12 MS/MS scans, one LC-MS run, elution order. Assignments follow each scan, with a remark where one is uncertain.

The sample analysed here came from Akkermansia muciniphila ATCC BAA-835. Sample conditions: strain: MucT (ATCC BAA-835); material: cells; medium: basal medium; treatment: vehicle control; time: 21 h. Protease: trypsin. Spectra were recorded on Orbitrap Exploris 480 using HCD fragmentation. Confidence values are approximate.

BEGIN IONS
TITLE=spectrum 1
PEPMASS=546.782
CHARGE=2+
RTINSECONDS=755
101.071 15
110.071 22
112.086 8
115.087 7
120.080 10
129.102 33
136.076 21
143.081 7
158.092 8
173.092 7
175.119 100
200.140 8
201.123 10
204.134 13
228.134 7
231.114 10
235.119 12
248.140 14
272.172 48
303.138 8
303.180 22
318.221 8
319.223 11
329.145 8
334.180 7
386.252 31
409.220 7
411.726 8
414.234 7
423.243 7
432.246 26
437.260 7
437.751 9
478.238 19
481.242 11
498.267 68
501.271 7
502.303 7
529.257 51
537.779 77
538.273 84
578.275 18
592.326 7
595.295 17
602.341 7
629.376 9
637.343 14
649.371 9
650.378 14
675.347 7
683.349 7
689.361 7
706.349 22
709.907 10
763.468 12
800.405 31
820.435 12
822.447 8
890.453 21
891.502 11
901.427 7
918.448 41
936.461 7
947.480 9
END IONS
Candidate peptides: {"QFYRPPER": "90%"}
Elemental formula: C50H73N15O13
Neutral mass: 1091.549 Da
Ion assignments: 101.071 a1+, 112.086 R-NH3 immonium, 120.080 F immonium, 136.076 Y immonium, 158.092 y1-NH3+, 175.119 y1+, 248.140 a2+, 409.220 y6++, 481.242 y4-NH3+, 498.267 y4+, 537.779 p-H2O++, 538.273 p-NH3++, 578.275 b4-NH3+, 595.295 b4+, 637.343 y5-NH3+, 800.405 y6-NH3+, 890.453 a7+, 901.427 b7-NH3+, 918.448 b7+, 947.480 y7-NH3+

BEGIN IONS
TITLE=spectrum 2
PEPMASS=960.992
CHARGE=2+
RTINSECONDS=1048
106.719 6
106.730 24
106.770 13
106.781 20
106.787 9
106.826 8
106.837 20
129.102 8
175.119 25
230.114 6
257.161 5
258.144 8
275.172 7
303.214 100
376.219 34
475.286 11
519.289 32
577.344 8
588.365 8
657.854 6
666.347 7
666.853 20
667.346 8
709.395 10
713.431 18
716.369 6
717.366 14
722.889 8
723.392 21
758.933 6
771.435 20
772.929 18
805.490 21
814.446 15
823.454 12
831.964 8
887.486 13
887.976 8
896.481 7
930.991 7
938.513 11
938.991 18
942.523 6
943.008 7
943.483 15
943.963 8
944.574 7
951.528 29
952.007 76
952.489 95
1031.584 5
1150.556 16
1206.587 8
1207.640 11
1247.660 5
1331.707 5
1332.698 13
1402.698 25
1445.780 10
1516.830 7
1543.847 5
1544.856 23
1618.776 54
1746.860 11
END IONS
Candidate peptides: {"RIASITEPNGTFDTDKR": "90%"}
Elemental formula: C81H133N25O29
Neutral mass: 1919.969 Da
Ion assignments: 175.119 y1+, 303.214 y2+, 519.289 y4+, 771.435 b7+, 1150.556 y10+, 1402.698 b13+, 1618.776 b15+, 1746.860 b16+
Likely co-fragmented peptide: RVVKTEPGYATELVTQK [z=2] - 275.172 y2+, 376.219 y3+, 475.286 y4+, 713.431 b6+, 1543.847 b14+

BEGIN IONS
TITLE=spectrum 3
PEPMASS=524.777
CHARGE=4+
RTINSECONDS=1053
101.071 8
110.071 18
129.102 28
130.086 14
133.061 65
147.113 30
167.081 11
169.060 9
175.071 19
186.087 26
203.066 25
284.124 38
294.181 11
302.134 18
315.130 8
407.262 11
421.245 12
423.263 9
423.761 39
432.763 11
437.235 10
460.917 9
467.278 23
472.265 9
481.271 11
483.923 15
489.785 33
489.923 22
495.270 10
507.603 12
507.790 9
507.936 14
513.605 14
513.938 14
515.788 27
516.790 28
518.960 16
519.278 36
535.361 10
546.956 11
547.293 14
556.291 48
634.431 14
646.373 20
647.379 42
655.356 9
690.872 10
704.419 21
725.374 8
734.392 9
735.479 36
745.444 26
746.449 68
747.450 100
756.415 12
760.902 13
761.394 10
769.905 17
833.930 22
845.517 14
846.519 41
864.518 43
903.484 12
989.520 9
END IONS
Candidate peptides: {"RLSPLHHIMSHASAQPSLN": "90%"}
Elemental formula: C90H146N30O26S
Neutral mass: 2095.079 Da
Ion assignments: 101.071 Q immonium, 110.071 H immonium, 133.061 y1+, 421.245 b7++, 437.235 b11+++, 460.917 b12+++, 489.923 b13+++, 513.605 b14+++, 513.938 b14+++ isotope, 556.291 b15+++, 655.356 b11++, 690.872 b12++, 704.419 b6+, 725.374 b13-H2O++, 734.392 b13++, 760.902 b14-H2O++, 761.394 b14-NH3++, 769.905 b14++, 833.930 b15++
Likely co-fragmented peptide: ANETVKLFK [z=2] - 147.113 y1+, 186.087 b2+, 294.181 y2+, 315.130 b3+, 535.361 y4+, 634.431 y5+, 735.479 y6+, 864.518 y7+

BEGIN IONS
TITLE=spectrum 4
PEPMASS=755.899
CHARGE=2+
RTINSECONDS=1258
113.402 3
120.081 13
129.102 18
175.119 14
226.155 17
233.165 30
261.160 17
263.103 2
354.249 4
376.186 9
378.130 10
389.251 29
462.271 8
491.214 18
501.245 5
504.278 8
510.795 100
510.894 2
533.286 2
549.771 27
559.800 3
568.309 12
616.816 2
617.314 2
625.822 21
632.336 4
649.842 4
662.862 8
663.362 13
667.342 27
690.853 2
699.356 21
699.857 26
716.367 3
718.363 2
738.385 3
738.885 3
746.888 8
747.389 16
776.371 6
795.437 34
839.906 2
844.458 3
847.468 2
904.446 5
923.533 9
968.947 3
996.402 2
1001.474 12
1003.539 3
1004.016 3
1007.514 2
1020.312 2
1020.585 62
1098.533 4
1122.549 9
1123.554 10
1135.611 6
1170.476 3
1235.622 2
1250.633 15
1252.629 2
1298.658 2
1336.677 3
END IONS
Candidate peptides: {"LFDDPKKYDLTR": "99%"}
Elemental formula: C69H107N17O21
Neutral mass: 1509.783 Da
Ion assignments: 120.081 F immonium, 175.119 y1+, 226.155 int(PK), 233.165 a2+, 261.160 b2+, 263.103 int(FD), 354.249 int(PKK), 376.186 b3+, 378.130 int(FDD), 389.251 y3+, 462.271 y7++, 491.214 b4+, 504.278 y4+, 510.795 y8++, 559.800 y9-NH3++, 568.309 y9++, 616.816 y10-H2O++, 617.314 y10-NH3++, 625.822 y10++, 632.336 int(PKKYD), 667.342 y5+, 699.356 y11++, 699.857 y11++ isotope, 716.367 b6+, 746.888 p-H2O++, 747.389 p-NH3++, 795.437 y6+, 844.458 b7+, 923.533 y7+, 1007.514 b8+, 1020.585 y8+, 1122.549 b9+, 1123.554 b9+ isotope, 1135.611 y9+, 1235.622 b10+, 1250.633 y10+, 1336.677 b11+

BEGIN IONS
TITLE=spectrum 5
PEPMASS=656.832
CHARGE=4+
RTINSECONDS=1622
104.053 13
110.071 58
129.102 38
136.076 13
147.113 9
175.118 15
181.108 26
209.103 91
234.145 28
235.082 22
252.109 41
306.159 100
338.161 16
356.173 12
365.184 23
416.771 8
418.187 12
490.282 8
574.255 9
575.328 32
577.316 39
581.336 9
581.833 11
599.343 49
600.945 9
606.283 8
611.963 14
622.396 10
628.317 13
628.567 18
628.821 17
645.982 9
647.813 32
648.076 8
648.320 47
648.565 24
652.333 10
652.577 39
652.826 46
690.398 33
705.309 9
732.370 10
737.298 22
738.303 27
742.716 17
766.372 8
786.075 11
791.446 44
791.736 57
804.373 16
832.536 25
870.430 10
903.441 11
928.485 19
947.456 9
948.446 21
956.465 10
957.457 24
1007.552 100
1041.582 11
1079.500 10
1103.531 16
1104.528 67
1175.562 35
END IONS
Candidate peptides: {"NHFYRFPGVDNDKDKTLSAMLR": "90%"}
Elemental formula: C116H178N34O34S
Neutral mass: 2623.299 Da
Ion assignments: 104.053 M immonium, 110.071 H immonium, 136.076 Y immonium, 175.118 y1+, 235.082 b2-NH3+, 252.109 b2+, 490.282 y4+, 577.316 y5+, 581.833 y10++, 611.963 b15+++, 628.317 y21++++, 628.567 y21++++ isotope, 628.821 y21++++ 2nd isotope, 652.333 p-H2O++++, 652.577 p-NH3++++, 652.826 p-NH3++++ isotope, 690.398 y6+, 742.716 y19+++, 791.446 y7+, 791.736 y20+++, 1103.531 b19++

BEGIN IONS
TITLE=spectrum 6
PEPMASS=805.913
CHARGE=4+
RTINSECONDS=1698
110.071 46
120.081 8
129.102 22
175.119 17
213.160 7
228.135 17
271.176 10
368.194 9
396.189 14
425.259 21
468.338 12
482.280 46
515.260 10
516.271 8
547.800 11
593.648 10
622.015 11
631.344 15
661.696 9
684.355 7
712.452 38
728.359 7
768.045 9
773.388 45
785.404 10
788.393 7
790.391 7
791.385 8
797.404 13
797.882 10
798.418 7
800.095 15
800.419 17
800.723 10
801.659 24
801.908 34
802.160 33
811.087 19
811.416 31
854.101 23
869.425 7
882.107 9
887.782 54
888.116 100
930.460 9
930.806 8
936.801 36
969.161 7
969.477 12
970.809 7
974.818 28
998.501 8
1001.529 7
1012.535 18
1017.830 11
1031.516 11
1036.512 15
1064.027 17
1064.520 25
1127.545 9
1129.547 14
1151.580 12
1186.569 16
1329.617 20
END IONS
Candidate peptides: {"RVIVPFHNMGGGTKFHISDDGGLTWHVSR": "90%"}
Elemental formula: C144H218N44O39S
Neutral mass: 3219.623 Da
Ion assignments: 110.071 H immonium, 120.081 b2-NH3++, 175.119 y1+, 228.135 int(GGL), 425.259 b7++, 468.338 b4+, 482.280 b8++, 547.800 b9++, 593.648 b16+++, 631.344 b17+++, 684.355 y5+, 712.452 b6+, 785.404 y6+, 790.391 y14++, 791.385 y22+++, 801.659 p-NH3++++, 801.908 p-NH3++++ isotope, 802.160 p-NH3++++ 2nd isotope, 969.477 y17-H2O++, 998.501 y18-NH3++, 1012.535 y9+, 1064.027 y20++, 1064.520 y20++ isotope, 1127.545 y10+, 1129.547 y21++, 1186.569 y22++, 1329.617 y12+

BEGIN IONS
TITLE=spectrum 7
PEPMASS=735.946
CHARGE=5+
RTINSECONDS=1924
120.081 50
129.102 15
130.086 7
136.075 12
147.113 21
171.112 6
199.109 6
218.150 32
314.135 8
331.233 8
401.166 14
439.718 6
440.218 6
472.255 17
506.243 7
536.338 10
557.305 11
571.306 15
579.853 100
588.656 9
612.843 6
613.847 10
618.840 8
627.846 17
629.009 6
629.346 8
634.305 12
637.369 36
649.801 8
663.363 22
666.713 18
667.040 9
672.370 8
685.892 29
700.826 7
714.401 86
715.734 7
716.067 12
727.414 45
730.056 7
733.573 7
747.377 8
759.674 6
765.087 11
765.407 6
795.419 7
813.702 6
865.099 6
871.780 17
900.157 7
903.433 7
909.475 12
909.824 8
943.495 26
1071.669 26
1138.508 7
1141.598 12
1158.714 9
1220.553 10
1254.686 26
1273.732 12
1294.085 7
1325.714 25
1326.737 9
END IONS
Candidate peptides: {"DRPHQPFYGAETASCVSSRGEYFFPVDWNKGK": "90%"}
Elemental formula: C166H235N45O49S
Neutral mass: 3674.694 Da
Ion assignments: 120.081 F immonium, 129.102 y1-H2O+, 130.086 y1-NH3+, 136.075 Y immonium, 147.113 y1+, 439.718 b7++, 440.218 b7++ isotope, 472.255 y8++, 506.243 b4+, 634.305 b5+, 649.801 b11++, 747.377 y6+, 813.702 b22+++, 943.495 y8+, 1138.508 b21++
Likely co-fragmented peptide: TPDSPFIRNLLAK [z=2] - 199.109 b2+, 218.150 y2+, 314.135 b3+, 331.233 y3+, 401.166 b4+, 1071.669 y9+, 1141.598 b10+, 1254.686 b11+, 1273.732 y11+, 1325.714 b12+

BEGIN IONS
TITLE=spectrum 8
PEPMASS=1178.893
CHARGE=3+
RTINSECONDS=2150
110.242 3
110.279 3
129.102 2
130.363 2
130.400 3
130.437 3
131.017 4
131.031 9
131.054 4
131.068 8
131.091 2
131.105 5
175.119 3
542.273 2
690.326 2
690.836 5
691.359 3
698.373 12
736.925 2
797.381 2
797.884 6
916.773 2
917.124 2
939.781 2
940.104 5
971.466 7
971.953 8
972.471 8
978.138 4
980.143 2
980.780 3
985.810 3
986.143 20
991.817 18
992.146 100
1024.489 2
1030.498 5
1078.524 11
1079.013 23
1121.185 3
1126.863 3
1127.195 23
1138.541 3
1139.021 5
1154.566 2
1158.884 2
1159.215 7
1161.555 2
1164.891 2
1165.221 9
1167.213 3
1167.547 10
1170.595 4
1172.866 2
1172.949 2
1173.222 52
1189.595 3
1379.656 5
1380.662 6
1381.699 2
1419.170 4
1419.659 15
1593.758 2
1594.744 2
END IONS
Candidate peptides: {"GFLEDPEWNRLQQRGDVDFAYANDFGRYR": "60%"}
Neutral mass: 3533.657 Da
Ion assignments: 175.119 y1+, 690.326 y11++, 698.373 y5+, 797.381 y13++, 971.466 b16++, 1078.524 b18++, 1161.555 y9+, 1172.866 p-H2O+++, 1173.222 p-NH3+++, 1379.656 y11+, 1380.662 y11+ isotope, 1419.170 b24++, 1593.758 y13+

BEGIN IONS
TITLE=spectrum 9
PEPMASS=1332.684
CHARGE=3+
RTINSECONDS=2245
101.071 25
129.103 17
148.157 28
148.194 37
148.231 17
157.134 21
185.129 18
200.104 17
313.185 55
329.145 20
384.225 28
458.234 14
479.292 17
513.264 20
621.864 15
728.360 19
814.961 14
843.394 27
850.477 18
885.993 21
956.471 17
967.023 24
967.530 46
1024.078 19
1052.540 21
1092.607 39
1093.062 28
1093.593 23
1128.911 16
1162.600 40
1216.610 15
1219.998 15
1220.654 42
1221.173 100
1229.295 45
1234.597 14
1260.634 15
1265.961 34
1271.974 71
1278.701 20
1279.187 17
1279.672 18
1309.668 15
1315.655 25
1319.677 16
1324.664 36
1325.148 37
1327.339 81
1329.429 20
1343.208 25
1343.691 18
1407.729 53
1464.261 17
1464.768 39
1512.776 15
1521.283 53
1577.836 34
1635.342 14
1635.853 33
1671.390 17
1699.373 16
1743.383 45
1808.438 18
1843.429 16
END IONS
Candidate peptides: {"AIQAESGADINIEEDGTVHIYAAKQEGLDRALELVTR": "90%"}
Elemental formula: C171H279N49O61
Neutral mass: 3995.030 Da
Ion assignments: 101.071 Q immonium, 157.134 a2+, 185.129 b2+, 313.185 b3+, 384.225 b4+, 479.292 y8++, 513.264 b5+, 621.864 y11++, 728.360 b8+, 843.394 b9+, 956.471 b10+, 967.023 y17++, 967.530 y17++ isotope, 1220.654 y22++

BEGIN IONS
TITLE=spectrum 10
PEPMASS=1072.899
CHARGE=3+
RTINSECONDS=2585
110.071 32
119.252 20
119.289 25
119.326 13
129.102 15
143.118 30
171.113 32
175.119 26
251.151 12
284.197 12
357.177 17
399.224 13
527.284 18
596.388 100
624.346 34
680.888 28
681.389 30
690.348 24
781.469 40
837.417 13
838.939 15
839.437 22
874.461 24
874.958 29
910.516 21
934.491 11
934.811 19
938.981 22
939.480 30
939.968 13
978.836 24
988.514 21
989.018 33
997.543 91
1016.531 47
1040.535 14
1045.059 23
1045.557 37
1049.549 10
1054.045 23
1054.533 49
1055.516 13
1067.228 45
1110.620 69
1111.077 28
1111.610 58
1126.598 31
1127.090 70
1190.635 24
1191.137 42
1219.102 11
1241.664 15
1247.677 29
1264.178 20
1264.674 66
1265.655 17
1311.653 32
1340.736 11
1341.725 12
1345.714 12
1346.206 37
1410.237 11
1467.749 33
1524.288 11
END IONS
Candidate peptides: {"AVIDQYFKYLVEAGGSDLHLSEGQPPKVR": "99%"}
Elemental formula: C146H226N38O44
Neutral mass: 3215.675 Da
Ion assignments: 110.071 H immonium, 143.118 a2+, 171.113 b2+, 175.119 y1+, 251.151 int(LH), 284.197 b3+, 357.177 int(IDQ), 399.224 b4+, 527.284 b5+, 596.388 y5+, 624.346 y11++, 680.888 y12++, 681.389 y12++ isotope, 690.348 b6+, 781.469 y7+, 837.417 b7+, 838.939 y16++, 839.437 y16++ isotope, 874.461 y17++, 874.958 y17++ isotope, 910.516 y8+, 938.981 y18++, 939.480 y18++ isotope, 988.514 y19++, 989.018 y19++ isotope, 997.543 y9+, 1045.059 y20++, 1045.557 y20++ isotope, 1067.228 p-NH3+++, 1110.620 y10+, 1126.598 y21++, 1127.090 y21++ isotope, 1190.635 y22++, 1191.137 y22++ isotope, 1241.664 b10+, 1247.677 y11+, 1264.178 y23++, 1340.736 b11+, 1345.714 y24++

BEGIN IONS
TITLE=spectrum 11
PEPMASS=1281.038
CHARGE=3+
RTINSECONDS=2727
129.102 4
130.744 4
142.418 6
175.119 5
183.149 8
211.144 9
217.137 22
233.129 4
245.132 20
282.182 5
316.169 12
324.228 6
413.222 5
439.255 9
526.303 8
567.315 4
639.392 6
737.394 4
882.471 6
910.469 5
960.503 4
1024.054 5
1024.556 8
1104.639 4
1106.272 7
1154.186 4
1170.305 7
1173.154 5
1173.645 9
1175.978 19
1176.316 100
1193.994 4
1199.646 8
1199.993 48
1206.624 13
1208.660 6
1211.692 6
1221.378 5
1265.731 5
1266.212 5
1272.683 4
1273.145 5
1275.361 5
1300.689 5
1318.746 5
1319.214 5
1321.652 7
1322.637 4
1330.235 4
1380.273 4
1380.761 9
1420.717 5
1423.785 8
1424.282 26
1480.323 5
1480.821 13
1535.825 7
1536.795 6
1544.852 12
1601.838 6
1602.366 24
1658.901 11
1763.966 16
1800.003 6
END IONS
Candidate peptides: {"MIAPIIDQLSTELAGKIKVGKVDVDANNGLAATYGVR": "90%"}
Elemental formula: C169H286N46O53S
Neutral mass: 3840.092 Da
Ion assignments: 175.119 y1+, 217.137 a2+, 245.132 b2+, 282.182 int(IAP), 316.169 b3+, 324.228 int(PII), 413.222 b4+, 439.255 int(PIID), 526.303 b5+, 567.315 int(PIIDQ), 639.392 b6+, 737.394 y7+, 882.471 b8+, 910.469 y18++, 1024.054 y20++, 1024.556 y20++ isotope, 1173.154 y23++, 1175.978 y34+++, 1199.646 y24-H2O++, 1206.624 y12+, 1208.660 y24++, 1275.361 p-NH3+++, 1321.652 y13+, 1380.273 y27++, 1420.717 y14+, 1423.785 y28++, 1424.282 y28++ isotope, 1480.323 y29++, 1480.821 y29++ isotope, 1535.825 b15-H2O+, 1536.795 b15-NH3+, 1601.838 y31++

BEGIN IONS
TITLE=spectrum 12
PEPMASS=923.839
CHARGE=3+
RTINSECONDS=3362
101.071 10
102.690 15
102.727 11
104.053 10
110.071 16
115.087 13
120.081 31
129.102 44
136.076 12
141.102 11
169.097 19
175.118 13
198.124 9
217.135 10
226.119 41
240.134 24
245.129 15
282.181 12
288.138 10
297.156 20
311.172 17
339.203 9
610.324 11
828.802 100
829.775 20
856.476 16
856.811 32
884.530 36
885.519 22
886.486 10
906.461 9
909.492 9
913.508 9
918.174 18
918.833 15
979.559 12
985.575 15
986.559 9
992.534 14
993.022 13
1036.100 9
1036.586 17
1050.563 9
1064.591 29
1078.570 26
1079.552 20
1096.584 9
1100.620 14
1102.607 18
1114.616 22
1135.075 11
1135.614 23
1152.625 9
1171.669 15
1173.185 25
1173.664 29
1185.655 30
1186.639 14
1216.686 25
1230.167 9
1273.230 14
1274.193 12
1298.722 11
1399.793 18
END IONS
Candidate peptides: {"MAPQAAELLANFITLAETPALKTQAR": "90%"}
Elemental formula: C123H205N33O37S
Neutral mass: 2768.495 Da
Ion assignments: 101.071 Q immonium, 104.053 M immonium, 120.081 F immonium, 175.118 y1+, 282.181 int(PAL), 297.156 int(APQ), 856.476 y24+++, 856.811 y24+++ isotope, 884.530 y8+, 918.174 p-NH3+++, 979.559 y18++, 985.575 y9+, 1036.100 y19++, 1100.620 y20++, 1114.616 y10+, 1171.669 y22++, 1185.655 y11+, 1298.722 y12+, 1399.793 y13+